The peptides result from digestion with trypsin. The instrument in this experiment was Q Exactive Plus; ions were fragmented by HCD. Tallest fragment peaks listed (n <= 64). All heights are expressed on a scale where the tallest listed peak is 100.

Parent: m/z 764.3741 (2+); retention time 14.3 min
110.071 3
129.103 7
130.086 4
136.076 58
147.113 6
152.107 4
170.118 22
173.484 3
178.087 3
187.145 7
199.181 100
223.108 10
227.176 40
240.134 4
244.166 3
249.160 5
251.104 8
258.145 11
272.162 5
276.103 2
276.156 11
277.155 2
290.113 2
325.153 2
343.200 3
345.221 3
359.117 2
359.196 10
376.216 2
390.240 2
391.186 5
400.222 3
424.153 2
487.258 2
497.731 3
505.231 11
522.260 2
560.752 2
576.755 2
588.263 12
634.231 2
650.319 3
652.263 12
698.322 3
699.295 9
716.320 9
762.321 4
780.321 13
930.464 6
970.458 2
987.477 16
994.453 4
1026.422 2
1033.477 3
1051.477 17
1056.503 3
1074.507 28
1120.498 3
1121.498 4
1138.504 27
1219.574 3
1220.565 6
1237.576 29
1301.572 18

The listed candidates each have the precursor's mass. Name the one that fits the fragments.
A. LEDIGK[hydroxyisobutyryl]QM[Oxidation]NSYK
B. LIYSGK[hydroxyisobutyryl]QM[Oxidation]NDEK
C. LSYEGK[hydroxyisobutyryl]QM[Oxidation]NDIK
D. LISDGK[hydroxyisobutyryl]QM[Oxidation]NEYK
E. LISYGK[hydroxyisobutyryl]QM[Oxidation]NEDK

B, LIYSGK[hydroxyisobutyryl]QM[Oxidation]NDEK. Matches (b and y ions) = 1 for A, 13 for B, 1 for C, 3 for D and 10 for E.

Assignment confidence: very likely
Fragment matches:
  147.113 y1
  276.156 y2
  391.186 y3
  505.231 y4
  652.263 y5
  780.321 y6
  994.453 y7
  497.731 y7^2
  1051.477 y8
  1138.504 y9
  1301.572 y10
  227.176 b2
  390.240 b3
  129.103 y1-H2O
  130.086 y1-NH3
  258.145 y2-H2O
  588.263 y5-CH4SO
  716.320 y6-CH4SO
  987.477 y8-CH4SO
  1033.477 y8-H2O
  1074.507 y9-CH4SO
  1120.498 y9-H2O
  560.752 y9-H2O^2
  1237.576 y10-CH4SO
  199.181 a2
  223.108 YS-CO internal
  244.166 GK[hydroxyisobutyryl]-CO internal
  249.160 IY-CO internal
  251.104 YS internal
  272.162 GK[hydroxyisobutyryl] internal
  276.103 QM[Oxidation] internal
  277.155 IY internal
  343.200 K[hydroxyisobutyryl]Q internal
  359.196 SGK[hydroxyisobutyryl] internal
  400.222 GK[hydroxyisobutyryl]Q internal
  522.260 YSGK[hydroxyisobutyryl] internal
  136.076 immonium Y